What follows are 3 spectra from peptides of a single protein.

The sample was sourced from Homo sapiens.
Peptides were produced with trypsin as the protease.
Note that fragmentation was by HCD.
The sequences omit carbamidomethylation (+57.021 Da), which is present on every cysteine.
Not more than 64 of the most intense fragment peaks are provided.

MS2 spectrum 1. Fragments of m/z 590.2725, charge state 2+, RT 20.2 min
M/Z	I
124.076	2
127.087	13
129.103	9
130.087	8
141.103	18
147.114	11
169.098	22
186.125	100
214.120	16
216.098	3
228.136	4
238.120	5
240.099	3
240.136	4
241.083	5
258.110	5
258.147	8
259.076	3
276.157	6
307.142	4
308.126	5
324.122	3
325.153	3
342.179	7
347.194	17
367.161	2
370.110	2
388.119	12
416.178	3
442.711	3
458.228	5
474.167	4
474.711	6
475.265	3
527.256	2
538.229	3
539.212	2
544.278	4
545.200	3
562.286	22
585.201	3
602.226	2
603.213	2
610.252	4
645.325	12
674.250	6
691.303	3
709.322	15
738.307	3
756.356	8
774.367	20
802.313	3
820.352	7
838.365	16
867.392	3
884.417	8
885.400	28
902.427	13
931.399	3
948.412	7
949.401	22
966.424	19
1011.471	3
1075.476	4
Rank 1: NVQEM(+15.99)SQAEK (high)
Fragment matches: y1 = 147.11; y2 = 276.16; y3 = 347.19; y5 = 562.29; y6 = 709.32; y7 = 838.37; y8 = 966.42; b2 = 214.12; b3 = 342.18; y1-H2O = 129.10; y1-NH3 = 130.09; y2-H2O = 258.15; y4-NH3 = 458.23; y5-H2O = 544.28; y6-CH4SO = 645.33; y7-CH4SO = 774.37; y7-H2O = 820.35; y8-CH4SO = 902.43; y8-H2O = 948.41; y8-NH3 = 949.40; y8-H2O(2+) = 474.71; b3-NH3 = 325.15; a2 = 186.13; int SQ = 216.10; int VQ = 228.14; int QE-H2O = 240.10; int QE = 258.11; int SQAE = 416.18

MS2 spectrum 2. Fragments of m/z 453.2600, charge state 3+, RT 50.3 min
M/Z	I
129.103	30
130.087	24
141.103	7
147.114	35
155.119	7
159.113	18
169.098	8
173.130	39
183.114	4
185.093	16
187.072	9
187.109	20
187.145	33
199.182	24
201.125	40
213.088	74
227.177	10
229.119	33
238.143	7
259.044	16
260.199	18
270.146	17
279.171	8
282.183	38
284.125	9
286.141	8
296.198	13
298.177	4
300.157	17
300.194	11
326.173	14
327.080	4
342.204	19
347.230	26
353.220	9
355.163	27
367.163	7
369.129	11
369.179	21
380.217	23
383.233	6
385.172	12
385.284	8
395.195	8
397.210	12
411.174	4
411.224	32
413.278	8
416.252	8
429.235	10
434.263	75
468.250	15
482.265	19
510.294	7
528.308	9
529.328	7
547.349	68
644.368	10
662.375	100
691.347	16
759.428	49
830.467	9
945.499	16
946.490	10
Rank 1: VSIIDAPDISSLK (high)
Fragment matches: y1 = 147.11; y2 = 260.20; y3 = 347.23; y4 = 434.26; y5 = 547.35; y6 = 662.38; y7 = 759.43; y7(2+) = 380.22; y8 = 830.47; y9 = 945.50; b2 = 187.11; b3 = 300.19; b4 = 413.28; b5 = 528.31; y1-H2O = 129.10; y1-NH3 = 130.09; y4-H2O = 416.25; y6-H2O = 644.37; b2-H2O = 169.10; b3-H2O = 282.18; b5-H2O = 510.29; a2 = 159.11; a4 = 385.28; int SI-CO = 173.13; int SI-H2O = 183.11; int PD-CO = 185.09; int DA = 187.07; int II-CO = 199.18; int SI = 201.13; int PD = 213.09; int II = 227.18; int ID = 229.12; int DAP = 284.13; int IDA = 300.16; int PDI = 326.17; int IID = 342.20; int IDAP = 397.21; int SIID = 429.24

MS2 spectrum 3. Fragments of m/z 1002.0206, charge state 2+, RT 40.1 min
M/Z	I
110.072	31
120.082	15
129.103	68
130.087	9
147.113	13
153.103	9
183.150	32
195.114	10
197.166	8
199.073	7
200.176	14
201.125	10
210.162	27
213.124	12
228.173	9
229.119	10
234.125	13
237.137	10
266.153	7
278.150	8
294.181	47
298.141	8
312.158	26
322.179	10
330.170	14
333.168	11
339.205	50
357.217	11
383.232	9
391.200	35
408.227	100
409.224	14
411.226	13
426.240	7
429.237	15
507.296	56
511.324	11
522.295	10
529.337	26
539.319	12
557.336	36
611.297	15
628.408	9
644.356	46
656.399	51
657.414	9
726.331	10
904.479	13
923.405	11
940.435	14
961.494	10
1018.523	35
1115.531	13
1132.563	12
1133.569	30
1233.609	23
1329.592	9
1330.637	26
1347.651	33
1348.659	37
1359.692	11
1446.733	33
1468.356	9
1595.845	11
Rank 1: KVESLVNTNGGPYHVNFK (high)
Fragment matches: y1 = 147.11; y2 = 294.18; y3 = 408.23; y4 = 507.30; y5 = 644.36; y7 = 904.48; y8 = 961.49; y9 = 1018.52; y10 = 1132.56; y11 = 1233.61; y12 = 1347.65; y13 = 1446.73; b2 = 228.17; b3 = 357.22; b5 = 557.34; b6 = 656.40; b13 = 1359.69; b15 = 1595.85; y1-H2O = 129.10; y1-NH3 = 130.09; y3-NH3 = 391.20; y10-NH3 = 1115.53; y12-NH3 = 1330.64; b2-H2O = 210.16; b3-H2O = 339.21; b4-H2O = 426.24; b5-H2O = 539.32; a2 = 200.18; a5 = 529.34; a6 = 628.41; int SL = 201.13; int VE = 229.12; int HV = 237.14; int ESL-H2O = 312.16; int ESL = 330.17; int VESL = 429.24; int PYHVN = 611.30; Imm-H = 110.07; Imm-F = 120.08; y12 isotope = 1348.66

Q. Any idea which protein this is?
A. GTPase IMAP family member 8 (GIMAP8, Q8ND71).

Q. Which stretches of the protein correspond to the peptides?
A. KVESLVNTNGGPYHVNFK (188-205), VSIIDAPDISSLK (298-310), NVQEMSQAEK (646-655).

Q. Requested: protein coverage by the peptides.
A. They cover 41 of 665 residues (6%).